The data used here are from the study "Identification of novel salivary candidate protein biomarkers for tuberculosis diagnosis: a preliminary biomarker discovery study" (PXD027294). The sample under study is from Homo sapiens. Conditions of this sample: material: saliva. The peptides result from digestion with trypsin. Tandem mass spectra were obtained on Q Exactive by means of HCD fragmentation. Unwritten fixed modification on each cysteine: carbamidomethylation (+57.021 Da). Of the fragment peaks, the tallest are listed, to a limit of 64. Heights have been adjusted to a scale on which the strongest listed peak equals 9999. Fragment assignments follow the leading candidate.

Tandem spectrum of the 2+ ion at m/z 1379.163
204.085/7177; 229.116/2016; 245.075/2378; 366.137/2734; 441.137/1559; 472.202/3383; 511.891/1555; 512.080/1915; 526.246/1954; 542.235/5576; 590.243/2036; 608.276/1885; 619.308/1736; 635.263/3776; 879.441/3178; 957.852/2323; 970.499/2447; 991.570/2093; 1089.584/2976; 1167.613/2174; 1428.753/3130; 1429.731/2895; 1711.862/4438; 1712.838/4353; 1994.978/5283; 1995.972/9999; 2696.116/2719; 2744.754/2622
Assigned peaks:
- y7, 879.441
- y9, 1089.584
- y12, 1428.753
- y15, 1711.862
- y17, 1994.978
- b2, 229.116
- b4, 472.202
- b5, 635.263
- y17 13C, 1995.972
Proposed peptide: LDENYQPWGPEPELPLHTLFFNT (probable, 90%)
Modified residues: none | Theoretical neutral mass: 2756.3122 Da | Explained intensity: 42% | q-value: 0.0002 | From protein: Lactoperoxidase (LPO, P22079) | Location: 478-500 | Species: Homo sapiens | Observed mass: 2756.311 Da | Termini: one end was not made by the enzyme